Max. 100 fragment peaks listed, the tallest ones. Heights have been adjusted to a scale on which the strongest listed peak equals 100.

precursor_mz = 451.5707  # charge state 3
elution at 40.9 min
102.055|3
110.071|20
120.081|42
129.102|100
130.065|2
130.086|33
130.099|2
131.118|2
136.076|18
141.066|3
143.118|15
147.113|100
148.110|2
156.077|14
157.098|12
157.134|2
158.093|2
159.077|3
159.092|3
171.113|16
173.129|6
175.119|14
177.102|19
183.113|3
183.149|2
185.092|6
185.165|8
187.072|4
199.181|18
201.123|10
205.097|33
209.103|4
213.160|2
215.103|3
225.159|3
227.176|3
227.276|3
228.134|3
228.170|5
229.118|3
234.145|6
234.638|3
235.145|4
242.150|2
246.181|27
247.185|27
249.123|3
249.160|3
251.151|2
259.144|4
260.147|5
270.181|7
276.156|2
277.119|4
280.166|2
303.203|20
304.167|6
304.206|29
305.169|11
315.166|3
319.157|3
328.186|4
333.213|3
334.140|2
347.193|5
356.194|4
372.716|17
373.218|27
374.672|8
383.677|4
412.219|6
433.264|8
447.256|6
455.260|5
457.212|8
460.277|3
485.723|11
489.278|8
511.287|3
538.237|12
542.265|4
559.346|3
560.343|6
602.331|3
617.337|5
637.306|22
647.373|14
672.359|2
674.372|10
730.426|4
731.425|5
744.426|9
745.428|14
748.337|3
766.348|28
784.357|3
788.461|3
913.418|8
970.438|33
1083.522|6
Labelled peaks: y1 +R at 175.12, y4 +D[-18.0106]HE at 538.24, y5 +V at 637.31, y5^2 at 319.16, y6 +E at 766.35, y6^2 at 383.68, y7 +F at 913.42, y7^2 at 457.21, y8 +G at 970.44, y8^2 at 485.72, y9 +L at 1083.52, y9^2 at 542.27, b2 +LG at 171.11, b3 +V at 270.18, y1-NH3 at 158.09, y6-H2O at 748.34, y6-H2O^2 at 374.67, a2 at 143.12, internal GFE at 334.14, imm E at 102.06, imm H at 110.07, imm F at 120.08
Candidate sequences:
#1 LGVLGFEVD[-18.0106]HER - 80%
#2 LGVLGFEVDHE[-18.0106]R - 5%

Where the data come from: Peptides were generated by digestion with trypsin. For these spectra the fragmentation method was HCD.